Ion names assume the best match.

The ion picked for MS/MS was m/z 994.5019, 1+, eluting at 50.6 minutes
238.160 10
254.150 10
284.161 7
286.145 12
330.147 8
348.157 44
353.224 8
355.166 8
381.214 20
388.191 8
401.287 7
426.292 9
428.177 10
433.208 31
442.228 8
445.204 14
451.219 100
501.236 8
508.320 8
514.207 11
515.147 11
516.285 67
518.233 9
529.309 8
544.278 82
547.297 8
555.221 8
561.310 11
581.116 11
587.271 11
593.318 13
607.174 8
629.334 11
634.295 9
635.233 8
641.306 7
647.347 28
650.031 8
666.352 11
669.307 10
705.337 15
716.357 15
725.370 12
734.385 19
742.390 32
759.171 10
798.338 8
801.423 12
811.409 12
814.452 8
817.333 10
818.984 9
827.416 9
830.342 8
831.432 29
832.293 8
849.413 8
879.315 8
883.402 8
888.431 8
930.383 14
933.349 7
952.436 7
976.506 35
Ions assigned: y(4) (451.219), y(6) +PV (647.347), y(7) +S (734.385), y(8) +P (831.432), b(3) +YPS (348.157), b(4) +P (445.204), b(5) +V (544.278), b(7) +PT (742.390), y(4)-H2O (433.208), y(6)-H2O (629.334), y(7)-H2O (716.357), b(8)-H2O (811.409), a(5) (516.285), precursor-H2O (976.506), int SPV (284.161), int PTS (286.145), int PSPV (381.214)
Candidate: YPSPVPTSF
Conf.: confident
Calculated monoisotopic mass: 993.4807 Da; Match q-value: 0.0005; Organism: Homo sapiens

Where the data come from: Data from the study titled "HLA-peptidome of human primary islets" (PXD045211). Taxonomy: Homo sapiens. Conditions of this sample: material: pancreatic islets; clinical group: non-diabetic donor; treatment: none (untreated); extract: HLA class I-bound peptides (W6/32 immunoprecipitation). No protease digestion was performed before the peptides were measured. Spectrometer: timsTOF SCP.